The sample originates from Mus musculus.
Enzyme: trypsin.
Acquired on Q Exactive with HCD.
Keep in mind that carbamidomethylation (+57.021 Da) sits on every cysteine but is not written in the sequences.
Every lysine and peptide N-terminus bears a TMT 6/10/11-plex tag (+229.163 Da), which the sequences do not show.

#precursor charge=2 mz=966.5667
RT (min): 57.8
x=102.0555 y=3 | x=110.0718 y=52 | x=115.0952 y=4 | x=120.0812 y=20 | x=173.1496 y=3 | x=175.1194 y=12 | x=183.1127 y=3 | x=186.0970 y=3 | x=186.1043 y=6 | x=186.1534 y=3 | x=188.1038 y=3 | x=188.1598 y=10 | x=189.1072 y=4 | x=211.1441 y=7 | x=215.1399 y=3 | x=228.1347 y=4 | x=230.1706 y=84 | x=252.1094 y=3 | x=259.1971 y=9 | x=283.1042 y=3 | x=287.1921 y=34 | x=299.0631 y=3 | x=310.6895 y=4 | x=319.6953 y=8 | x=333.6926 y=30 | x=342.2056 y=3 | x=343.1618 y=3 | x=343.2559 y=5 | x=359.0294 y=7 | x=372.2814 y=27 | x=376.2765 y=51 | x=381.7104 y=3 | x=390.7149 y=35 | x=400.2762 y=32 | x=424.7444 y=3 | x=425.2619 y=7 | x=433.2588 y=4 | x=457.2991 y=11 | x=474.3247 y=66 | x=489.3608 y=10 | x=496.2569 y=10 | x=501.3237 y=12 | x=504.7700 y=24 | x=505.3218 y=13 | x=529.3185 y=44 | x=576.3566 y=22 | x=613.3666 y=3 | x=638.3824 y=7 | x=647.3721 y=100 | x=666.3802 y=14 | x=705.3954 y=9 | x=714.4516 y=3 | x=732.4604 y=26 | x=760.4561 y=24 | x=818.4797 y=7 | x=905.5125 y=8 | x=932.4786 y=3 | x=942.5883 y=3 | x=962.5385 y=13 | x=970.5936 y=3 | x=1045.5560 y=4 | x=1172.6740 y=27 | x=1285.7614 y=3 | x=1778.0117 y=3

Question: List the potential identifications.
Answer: GIGW[Trp->Kynurenin]LPLGSLEAEK (good, 90%)

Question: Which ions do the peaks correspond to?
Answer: 376.2765 y(1); 505.3218 y(2); 576.3566 y(3); 705.3954 y(4); 818.4797 y(5); 905.5125 y(6); 962.5385 y(7); 1172.6740 y(9); 1285.7614 y(10); 287.1921 b(1); 400.2762 b(2); 457.2991 b(3); 647.3721 b(4); 760.4561 b(5); 970.5936 b(7); 259.1971 a(1); 372.2814 a(2); 732.4604 a(5); 211.1441 int. LP; 102.0555 E immonium; 230.1706 tag ion

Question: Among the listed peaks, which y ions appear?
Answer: y1, y2, y3, y4, y5, y6, y7, y9 and y10.

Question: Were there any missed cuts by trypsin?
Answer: None were missed.